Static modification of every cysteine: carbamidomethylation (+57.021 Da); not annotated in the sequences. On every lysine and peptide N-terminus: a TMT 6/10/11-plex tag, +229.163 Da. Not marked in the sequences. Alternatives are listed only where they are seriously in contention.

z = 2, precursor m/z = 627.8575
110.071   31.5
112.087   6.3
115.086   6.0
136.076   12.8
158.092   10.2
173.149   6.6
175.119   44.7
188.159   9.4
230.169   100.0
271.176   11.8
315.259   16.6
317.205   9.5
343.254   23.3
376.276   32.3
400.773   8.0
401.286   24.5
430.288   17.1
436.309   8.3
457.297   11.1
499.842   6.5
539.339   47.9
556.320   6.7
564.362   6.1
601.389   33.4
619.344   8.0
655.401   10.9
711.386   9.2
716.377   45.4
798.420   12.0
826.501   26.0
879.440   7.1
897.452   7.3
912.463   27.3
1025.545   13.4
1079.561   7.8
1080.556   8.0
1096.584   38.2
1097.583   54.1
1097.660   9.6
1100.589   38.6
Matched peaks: {"y1+": 376.28, "y2+": 539.34, "y4+": 711.39, "y5+": 798.42, "y6+": 912.46, "b1+": 343.25, "b2+": 457.30, "b5+": 716.38, "b6+": 879.44, "a1+": 315.26, "prec-NH3++": 619.34, "immonium Y": 136.08, "tag ion": 230.17}
Sequence: LNSGDYK - 0.99
Modifications: only the fixed ones; Calculated mass: 1253.7021 Da; Mass error: -1.4 ppm; Share of listed intensity explained: 43%; Bonds covered: 5 of 6; Source protein: Staphylococcal nuclease domain-containing protein 1 (Snd1, Q78PY7); Taxon: Mus musculus; Neutral mass: 1253.700 Da; Stretches of unproven order: G4-D5

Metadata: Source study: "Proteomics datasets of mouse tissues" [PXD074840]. Species: Mus musculus. The sample: strain: C57BL/6N; sex: male and female mixed in TMT set. The protein sample was treated with trypsin for digestion. Acquisition details: instrument Orbitrap Exploris 240, fragmentation HCD.